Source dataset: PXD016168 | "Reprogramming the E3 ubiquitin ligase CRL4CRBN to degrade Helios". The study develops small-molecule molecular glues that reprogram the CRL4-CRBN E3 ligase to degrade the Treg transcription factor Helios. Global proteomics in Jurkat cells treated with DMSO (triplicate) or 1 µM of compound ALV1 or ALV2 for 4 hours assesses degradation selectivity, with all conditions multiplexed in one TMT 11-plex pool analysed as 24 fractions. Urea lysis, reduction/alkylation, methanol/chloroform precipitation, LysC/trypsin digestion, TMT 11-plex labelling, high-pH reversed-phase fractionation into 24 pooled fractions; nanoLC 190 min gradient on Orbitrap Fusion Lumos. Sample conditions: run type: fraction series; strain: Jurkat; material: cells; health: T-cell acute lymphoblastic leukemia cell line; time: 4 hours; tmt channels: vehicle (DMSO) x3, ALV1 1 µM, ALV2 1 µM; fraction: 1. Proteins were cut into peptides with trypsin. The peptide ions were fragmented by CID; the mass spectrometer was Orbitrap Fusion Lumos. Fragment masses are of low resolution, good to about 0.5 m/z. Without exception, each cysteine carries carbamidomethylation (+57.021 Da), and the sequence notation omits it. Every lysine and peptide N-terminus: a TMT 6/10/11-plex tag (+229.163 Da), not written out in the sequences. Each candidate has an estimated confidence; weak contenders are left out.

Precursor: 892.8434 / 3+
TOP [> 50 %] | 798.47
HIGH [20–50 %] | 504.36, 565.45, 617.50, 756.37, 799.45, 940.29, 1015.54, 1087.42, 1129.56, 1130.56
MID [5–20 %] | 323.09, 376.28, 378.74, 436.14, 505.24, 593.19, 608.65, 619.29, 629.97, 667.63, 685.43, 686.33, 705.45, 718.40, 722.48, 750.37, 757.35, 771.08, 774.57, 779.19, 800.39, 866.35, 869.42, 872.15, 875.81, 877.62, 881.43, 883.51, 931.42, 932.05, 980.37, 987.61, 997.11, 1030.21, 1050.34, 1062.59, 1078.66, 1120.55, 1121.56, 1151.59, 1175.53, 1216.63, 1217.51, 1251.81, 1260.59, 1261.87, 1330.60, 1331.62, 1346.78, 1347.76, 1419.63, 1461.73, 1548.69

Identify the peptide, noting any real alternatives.
1) PTGSILPPQLLNSPYLHDQK (very high, 99%)

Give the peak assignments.
mz,ion
376.28,y1
378.74,y4++
504.36,y2
505.24,y2 M+1
565.45,y7++
617.50,b10++
619.29,y3
685.43,b5
750.37,y18+++
756.37,y4
757.35,y4 M+1
774.57,b13++
779.19,y11++
798.47,b6
799.45,b6 M+1
869.42,y5
931.42,y14-NH3++ or y14-H2O++
940.29,y14++
987.61,y15-H2O++
1015.54,y6-NH3
1087.42,b18++ or y17-H2O++
1120.55,b9
1129.56,y7
1151.59,b19++
1175.53,y19++
1216.63,y8
1217.51,y8 M+1
1330.60,y9
1331.62,y9 M+1
1346.78,b11

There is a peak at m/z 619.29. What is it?
The m/z 619.29 peak is y3, meaning the last 3 residues (DQK), charge 1+.

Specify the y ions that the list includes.
y1, y2, y3, y4, y5, y7, y8, y9, y11, y14, y18 and y19.

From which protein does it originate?
Probable ATP-dependent RNA helicase DDX59 (DDX59, Q5T1V6), residues 566 to 585.